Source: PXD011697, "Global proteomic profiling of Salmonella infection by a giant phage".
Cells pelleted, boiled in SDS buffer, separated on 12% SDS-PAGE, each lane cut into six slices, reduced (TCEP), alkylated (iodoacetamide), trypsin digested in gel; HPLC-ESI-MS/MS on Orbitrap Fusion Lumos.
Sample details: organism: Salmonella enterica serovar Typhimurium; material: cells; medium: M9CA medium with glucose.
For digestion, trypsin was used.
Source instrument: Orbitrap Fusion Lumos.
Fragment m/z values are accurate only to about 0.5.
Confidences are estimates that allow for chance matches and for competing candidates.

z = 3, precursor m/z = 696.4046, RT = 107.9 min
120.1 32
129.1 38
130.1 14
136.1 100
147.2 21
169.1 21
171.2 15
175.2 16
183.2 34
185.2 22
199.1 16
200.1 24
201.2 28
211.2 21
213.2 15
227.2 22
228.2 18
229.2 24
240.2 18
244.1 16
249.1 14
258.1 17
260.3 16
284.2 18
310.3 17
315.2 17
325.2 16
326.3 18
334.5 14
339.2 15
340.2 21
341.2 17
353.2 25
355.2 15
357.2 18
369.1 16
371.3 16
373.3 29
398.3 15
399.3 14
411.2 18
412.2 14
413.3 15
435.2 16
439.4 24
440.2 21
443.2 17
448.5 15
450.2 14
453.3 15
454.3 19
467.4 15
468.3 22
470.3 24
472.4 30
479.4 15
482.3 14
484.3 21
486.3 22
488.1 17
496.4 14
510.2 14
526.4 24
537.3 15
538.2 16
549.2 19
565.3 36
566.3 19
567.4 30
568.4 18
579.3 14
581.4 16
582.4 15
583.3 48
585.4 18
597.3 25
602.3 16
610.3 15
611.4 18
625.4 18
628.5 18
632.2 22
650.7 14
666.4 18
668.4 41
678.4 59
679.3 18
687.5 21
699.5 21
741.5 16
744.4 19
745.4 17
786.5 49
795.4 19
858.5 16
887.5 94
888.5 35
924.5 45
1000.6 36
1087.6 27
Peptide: LN[Deamidated]KEPIVEYLTSNIVLLK, fairly confident
Mods: deamidation on N2
Molecular formula: C97H163N21O29
Mass error: -0.3 ppm
Explained intensity: 41%
Measured neutral mass: 2086.192 Da
Ions assigned: 136.1 [imm. Y]; 887.5 [y8]; 678.4 [b6-H2O]; 786.5 [y7]; 583.3 [b5]; 924.5 [b8]; 668.4 [a6]; 129.1 [y1-H2O]; 1000.6 [y9]; 565.3 [b5-H2O]; 888.5 [y8 M+1]; 567.4 [y5-H2O]; 472.4 [y4]; 373.3 [y3]; 1087.6 [b9]; 486.3 [b4]; 699.5 [y6]; 147.2 [y1]; 795.4 [b7]; 454.3 [y4-H2O]; 585.4 [y5]; 679.3 [b6-H2O M+1]; 357.2 [b3]; 260.3 [y2]; 398.3 [b7++]; 355.2 [y3-H2O]; 339.2 [b3-H2O]